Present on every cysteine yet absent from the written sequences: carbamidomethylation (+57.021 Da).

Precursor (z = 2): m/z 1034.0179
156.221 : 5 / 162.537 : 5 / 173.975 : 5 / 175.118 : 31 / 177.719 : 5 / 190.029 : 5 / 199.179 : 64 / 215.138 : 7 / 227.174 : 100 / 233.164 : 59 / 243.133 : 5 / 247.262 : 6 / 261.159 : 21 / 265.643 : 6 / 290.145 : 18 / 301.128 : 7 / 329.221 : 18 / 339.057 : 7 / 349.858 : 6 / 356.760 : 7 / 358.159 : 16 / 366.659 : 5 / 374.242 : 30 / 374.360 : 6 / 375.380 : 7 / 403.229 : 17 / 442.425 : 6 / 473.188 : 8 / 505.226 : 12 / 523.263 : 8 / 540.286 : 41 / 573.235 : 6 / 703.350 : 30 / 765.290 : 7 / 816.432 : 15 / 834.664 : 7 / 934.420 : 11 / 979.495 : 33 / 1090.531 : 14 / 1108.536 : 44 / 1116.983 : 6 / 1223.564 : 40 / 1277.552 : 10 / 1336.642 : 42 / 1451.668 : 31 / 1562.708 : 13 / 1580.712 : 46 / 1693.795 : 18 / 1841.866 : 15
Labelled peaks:
175.118,y(1) +R
290.145,y(2) +D
403.229,y(3) +I
540.286,y(4) +H
703.350,y(5) +Y
816.432,y(6) +L
979.495,y(7) +Y
1108.536,y(8) +E
1223.564,y(9) +D
1336.642,y(10) +L
1451.668,y(11) +D
1580.712,y(12) +E
1693.795,y(13) +I
227.174,b(2) +IL
374.242,b(3) +F
523.263,y(4)-NH3
1090.531,y(8)-H2O
1562.708,y(12)-H2O
199.179,a(2)
215.138,IE-CO internal
233.164,LF-CO internal
243.133,IE internal
261.159,LF internal
301.128,YH internal
358.159,IED internal
473.188,EDLD internal
505.226,FIED internal
Suggested sequence: ILFIEDLDEYLYHIDR (99%)
Modified residues: none | Monoisotopic mass: 2066.0361 Da | Error: -7.2 ppm | Explained intensity: 83% | Bond coverage: 14 of 15 | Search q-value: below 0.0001 | Protein: Peptidase U61, LD-carboxypeptidase A (Fjoh_1218, A5FKL7) | Location: 197-212 | Protein's organism: Flavobacterium johnsoniae | Precursor neutral mass: 2066.021 Da

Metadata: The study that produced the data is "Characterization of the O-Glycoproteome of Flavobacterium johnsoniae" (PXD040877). Derived from Flavobacterium johnsoniae UW101. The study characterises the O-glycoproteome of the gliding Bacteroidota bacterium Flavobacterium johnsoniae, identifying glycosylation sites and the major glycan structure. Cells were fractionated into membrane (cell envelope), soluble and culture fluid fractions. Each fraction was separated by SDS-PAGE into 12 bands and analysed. Experimental condition: strain: UW101; material: soluble fraction; extract: SDS-PAGE gel bands, trypsin digest. The digesting enzyme was trypsin. Run on Orbitrap Fusion Lumos.